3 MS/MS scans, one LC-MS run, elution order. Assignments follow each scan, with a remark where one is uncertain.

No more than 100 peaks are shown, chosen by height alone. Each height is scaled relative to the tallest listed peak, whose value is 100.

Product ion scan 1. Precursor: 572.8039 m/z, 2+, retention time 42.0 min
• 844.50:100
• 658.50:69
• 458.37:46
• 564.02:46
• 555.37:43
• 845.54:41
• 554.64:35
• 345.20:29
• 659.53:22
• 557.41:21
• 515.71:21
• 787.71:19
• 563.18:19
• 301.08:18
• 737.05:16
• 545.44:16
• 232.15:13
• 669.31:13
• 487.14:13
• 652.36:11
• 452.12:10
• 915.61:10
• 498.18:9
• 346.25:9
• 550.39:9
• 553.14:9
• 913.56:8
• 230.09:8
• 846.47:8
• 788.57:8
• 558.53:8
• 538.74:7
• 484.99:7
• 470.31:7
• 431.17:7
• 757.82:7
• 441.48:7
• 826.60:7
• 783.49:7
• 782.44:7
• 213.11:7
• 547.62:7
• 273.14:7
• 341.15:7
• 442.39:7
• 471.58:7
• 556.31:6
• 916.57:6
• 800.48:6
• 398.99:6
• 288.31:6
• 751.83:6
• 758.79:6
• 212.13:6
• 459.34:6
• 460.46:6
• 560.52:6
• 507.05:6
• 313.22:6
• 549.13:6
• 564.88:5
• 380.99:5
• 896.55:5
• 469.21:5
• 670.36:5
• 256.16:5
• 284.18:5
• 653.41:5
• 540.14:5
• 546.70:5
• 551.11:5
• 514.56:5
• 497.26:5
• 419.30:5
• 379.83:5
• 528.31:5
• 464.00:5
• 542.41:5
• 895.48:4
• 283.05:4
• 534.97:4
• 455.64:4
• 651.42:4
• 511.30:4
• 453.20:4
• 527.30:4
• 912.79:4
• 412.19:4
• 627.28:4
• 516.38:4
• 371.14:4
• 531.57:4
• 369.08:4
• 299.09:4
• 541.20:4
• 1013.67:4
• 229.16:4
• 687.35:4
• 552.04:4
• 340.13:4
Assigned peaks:
232.15 → y2
345.20 → y3
458.37 → y4
557.41 → y5
658.50 → y6
844.50 → y8
915.61 → y9
515.71 → y10(2+)
230.09 → b2
301.08 → b3
487.14 → b5
687.35 → b7
800.48 → b8
913.56 → b9
212.13 → b2-H2O
213.11 → b2-NH3
283.05 → b3-H2O
284.18 → b3-NH3
340.13 → b4-H2O
341.15 → b4-NH3
469.21 → b5-H2O
669.31 → b7-H2O
782.44 → b8-H2O
895.48 → b9-H2O
896.55 → b9-NH3
273.14 → a3
564.02 → p-H2O(2+)
459.34 → y4+i
558.53 → y5+i
659.53 → y6+i
845.54 → y8+i
916.57 → y9+i
Ranked matches:
#1 NN(deam)AGETVLLGR (prob. 85%)
#2 N(deam)NAGETVLLGR (prob. 10%)
PTMs: deamidation on N2
Formula: C47H81N15O18
Share of listed intensity explained: 53%

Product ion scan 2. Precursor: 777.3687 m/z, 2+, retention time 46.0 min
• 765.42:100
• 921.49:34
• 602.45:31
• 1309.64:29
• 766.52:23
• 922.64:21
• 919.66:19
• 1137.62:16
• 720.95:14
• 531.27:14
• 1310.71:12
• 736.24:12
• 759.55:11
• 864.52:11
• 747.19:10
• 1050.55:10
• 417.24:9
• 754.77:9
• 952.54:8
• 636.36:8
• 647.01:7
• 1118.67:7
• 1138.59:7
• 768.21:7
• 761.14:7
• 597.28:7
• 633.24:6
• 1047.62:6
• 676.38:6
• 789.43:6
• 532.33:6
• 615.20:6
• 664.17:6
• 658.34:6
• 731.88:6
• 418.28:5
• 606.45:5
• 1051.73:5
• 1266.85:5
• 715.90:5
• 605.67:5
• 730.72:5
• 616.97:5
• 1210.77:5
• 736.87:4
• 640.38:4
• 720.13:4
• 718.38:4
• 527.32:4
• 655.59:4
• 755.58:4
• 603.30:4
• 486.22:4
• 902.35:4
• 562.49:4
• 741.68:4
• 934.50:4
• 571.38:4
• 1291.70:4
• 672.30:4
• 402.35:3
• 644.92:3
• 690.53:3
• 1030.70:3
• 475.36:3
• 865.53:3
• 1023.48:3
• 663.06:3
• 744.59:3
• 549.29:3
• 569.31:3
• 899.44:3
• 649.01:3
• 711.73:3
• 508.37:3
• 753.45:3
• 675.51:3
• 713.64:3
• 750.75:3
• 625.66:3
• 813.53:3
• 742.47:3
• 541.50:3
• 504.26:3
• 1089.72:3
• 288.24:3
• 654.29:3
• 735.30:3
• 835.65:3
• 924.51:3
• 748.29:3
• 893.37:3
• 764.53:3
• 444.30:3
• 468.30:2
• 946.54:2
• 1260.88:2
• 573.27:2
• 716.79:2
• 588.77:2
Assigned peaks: none
Ranked matches: no reliable match

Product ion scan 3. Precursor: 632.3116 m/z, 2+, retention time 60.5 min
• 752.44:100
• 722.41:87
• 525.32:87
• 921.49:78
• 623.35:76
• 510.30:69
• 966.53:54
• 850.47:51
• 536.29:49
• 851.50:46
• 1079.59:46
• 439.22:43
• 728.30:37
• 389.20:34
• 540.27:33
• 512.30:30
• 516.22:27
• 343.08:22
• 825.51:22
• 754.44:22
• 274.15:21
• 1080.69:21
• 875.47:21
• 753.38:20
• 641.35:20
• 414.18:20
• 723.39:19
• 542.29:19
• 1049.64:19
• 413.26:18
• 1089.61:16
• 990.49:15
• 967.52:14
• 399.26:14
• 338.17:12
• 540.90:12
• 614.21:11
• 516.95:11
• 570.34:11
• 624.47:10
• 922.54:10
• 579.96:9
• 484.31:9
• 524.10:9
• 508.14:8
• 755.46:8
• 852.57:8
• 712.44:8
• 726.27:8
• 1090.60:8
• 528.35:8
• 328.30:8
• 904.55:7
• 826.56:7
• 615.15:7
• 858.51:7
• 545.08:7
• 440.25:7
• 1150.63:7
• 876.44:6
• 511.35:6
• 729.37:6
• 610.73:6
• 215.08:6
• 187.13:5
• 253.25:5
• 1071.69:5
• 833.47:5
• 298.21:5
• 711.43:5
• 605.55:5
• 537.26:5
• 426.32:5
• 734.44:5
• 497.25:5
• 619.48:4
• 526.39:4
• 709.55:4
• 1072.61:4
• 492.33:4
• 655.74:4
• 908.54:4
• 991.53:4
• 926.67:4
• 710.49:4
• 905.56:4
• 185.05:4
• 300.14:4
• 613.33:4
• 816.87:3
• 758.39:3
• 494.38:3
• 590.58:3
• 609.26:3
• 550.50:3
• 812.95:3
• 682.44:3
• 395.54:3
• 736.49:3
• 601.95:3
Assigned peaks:
274.15 → y2
389.20 → y3
536.29 → y4
722.41 → y5
850.47 → y6
921.49 → y7
1049.64 → y8
525.32 → y8(2+)
215.08 → b2
343.08 → b3
414.18 → b4
542.29 → b5
728.30 → b6
875.47 → b7
990.49 → b8
1089.61 → b9
833.47 → y6-NH3
516.22 → y8-H2O(2+)
187.13 → a2
623.35 → p-H2O(2+)
537.26 → y4+i
723.39 → y5+i
729.37 → b6+i
876.44 → b7+i
922.54 → y7+i
991.53 → b8+i
1090.60 → b9+i
Ranked matches:
#1 N(deam)VQAQWFDVR (prob. 98%)
PTMs: deamidation on N1
Formula: C57H82N16O17
Share of listed intensity explained: 45%

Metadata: Digested with trypsin. These are CID spectra acquired on LTQ Orbitrap Velos. Low-resolution MS/MS; allow 0.5 m/z on fragment masses.